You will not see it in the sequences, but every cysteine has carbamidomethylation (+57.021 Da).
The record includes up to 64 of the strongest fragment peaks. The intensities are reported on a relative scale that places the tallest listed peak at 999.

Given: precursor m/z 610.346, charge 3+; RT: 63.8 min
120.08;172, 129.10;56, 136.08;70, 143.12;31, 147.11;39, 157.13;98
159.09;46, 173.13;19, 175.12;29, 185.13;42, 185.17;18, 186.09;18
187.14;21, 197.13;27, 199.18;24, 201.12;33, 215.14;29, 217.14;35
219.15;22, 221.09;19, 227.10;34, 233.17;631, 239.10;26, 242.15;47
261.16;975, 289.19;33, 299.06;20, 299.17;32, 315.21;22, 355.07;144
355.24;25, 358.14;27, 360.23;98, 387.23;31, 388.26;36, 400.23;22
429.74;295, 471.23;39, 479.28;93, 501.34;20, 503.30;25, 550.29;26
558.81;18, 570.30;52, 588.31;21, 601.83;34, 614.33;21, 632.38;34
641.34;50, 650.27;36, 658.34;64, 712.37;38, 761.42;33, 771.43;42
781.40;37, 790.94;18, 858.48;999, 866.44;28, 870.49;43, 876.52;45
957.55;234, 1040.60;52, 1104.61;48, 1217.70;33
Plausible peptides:
#1 IANAIEPMIPYKDILK (strong)
Modifications: none
Cleavages seen: 7 of 15
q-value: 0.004
Order taken from the database: A4-E6, P7-I9, P10-D13
Identified fragments: 129.10: y1-H2O, 136.08: immonium Y, 147.11: y1, 157.13: a2, 185.13: b2, 187.14: y3++, 299.17: b3, 358.14: internal-EPM, 471.23: internal-IEPM, 858.48: y15++, 876.52: y7, 1217.70: y10

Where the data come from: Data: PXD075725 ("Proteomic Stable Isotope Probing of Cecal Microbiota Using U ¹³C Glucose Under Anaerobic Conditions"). Sample details: organism: mouse cecal microbiota; treatment: 100% U-13C glucose labelling; medium: deoxygenated M9 medium with 0.3 g/L sodium thioglycolate; setting: anaerobic incubation. The proteins underwent trypsin digestion. Spectra from Orbitrap Fusion Lumos, fragmentation method HCD.